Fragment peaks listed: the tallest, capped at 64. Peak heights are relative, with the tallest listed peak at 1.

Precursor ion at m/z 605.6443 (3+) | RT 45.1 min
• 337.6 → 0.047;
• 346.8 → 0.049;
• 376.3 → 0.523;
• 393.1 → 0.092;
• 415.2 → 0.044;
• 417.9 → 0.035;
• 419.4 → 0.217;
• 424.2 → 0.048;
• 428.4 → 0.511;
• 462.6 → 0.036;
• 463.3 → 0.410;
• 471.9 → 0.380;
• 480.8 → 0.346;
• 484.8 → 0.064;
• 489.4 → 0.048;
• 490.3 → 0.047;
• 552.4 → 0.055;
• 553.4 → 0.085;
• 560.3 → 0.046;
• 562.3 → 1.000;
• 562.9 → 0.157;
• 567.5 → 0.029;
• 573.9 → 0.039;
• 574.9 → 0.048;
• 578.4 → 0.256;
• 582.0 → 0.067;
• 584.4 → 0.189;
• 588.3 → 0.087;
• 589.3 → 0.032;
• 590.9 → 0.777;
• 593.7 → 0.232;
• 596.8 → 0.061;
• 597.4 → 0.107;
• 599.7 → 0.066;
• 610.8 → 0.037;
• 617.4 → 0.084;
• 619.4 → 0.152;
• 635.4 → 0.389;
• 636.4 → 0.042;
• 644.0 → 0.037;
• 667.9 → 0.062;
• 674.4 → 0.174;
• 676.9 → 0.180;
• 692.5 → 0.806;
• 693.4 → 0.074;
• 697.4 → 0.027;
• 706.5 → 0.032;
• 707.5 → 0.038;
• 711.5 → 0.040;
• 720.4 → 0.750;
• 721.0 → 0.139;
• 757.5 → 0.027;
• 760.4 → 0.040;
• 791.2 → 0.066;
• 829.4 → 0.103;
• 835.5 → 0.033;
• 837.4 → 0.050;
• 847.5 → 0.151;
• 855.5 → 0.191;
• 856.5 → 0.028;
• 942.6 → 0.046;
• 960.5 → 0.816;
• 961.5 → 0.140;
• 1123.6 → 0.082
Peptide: (+229.16)-VDSNDSLYGGDSK(+229.16) (prob. 99%)
Share of listed intensity explained: 81%; Protein's organism: Homo sapiens; Neutral mass: 1813.911 Da; Residues the ladder does not order: V1-D5
Explained peaks:
* 562.3 = b8^2
* 960.5 = b7
* 692.5 = y5
* 590.9 = b9^2
* 720.4 = b12^2
* 376.3 = y1
* 428.4 = y6^2
* 463.3 = y2
* 635.4 = y4
* 471.9 = b7-H2O^2
* 480.8 = b7^2
* 578.4 = y3
* 419.4 = y6-H2O^2
* 855.5 = y6
* 676.9 = b11^2
* 674.4 = y5-H2O
* 619.4 = b10^2
* 847.5 = b6
* 961.5 = b7+i
* 829.4 = b6-H2O
* 553.4 = b8-H2O^2
* 617.4 = y4-H2O or a4
* 1123.6 = b8
* 693.4 = y5+i
* 484.8 = y7^2
* 837.4 = y6-H2O
* 346.8 = y5^2
* 424.2 = b6^2
* 560.3 = y3-H2O
* 415.2 = b6-H2O^2
* 636.4 = y4+i
* 760.4 = b5
* 856.5 = y6+i

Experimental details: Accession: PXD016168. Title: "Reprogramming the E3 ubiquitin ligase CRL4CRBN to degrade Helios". This sample is of Homo sapiens origin. Sample details: run type: fraction series; strain: Jurkat; material: cells; health: T-cell acute lymphoblastic leukemia cell line; time: 4 hours; tmt channels: vehicle (DMSO) x3, ALV1 1 µM, ALV2 1 µM; fraction: 10. Proteolytic enzyme: trypsin. Note that the data were acquired on Orbitrap Fusion Lumos with CID fragmentation. Fragments were measured at unit resolution, so match them within 0.5 m/z.